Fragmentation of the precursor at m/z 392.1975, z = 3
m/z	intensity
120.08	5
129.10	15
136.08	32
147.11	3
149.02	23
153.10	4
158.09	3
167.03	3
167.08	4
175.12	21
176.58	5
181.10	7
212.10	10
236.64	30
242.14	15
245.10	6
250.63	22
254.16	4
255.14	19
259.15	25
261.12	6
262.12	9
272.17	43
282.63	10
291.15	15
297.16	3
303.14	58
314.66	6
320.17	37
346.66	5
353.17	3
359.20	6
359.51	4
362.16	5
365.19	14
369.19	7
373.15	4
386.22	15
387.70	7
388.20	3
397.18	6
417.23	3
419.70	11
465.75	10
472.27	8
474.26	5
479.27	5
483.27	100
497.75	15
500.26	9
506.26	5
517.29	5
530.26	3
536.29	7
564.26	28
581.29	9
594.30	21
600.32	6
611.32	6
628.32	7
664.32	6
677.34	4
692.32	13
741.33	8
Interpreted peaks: 175.12 is y1; 272.17 is y2; 386.22 is y3; 483.27 is y4; 242.14 is y4^2; 611.32 is y5; 506.26 is y8^2; 320.17 is b2; 417.23 is b3; 564.26 is b4; 282.63 is b4^2; 692.32 is b5; 346.66 is b5^2; 158.09 is y1-NH3; 254.16 is y2-H2O; 255.14 is y2-NH3; 369.19 is y3-NH3; 594.30 is y5-NH3; 741.33 is y6-NH3; 419.70 is y7-NH3^2; 474.26 is y8-CH4SO^2; 497.75 is y8-NH3^2; 303.14 is b2-NH3; 500.26 is b4-CH4SO; 628.32 is b5-CH4SO; 664.32 is a5; 212.10 is internal PN; 245.10 is internal PM[Oxidation]; 373.15 is internal PM[Oxidation]Q; 136.08 is Imm-Y
Matches: {"YRPM[Oxidation]QPNPR": "very high"}
Modifications: oxidation on M4 | Formula: C50H79N17O14S | Precursor mass error: -0.5 ppm | Explained intensity: 64% | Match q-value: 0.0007 | Observed mass: 1173.571 Da

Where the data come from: Proteins were digested with trypsin. Spectra from Q Exactive HF, fragmentation method HCD.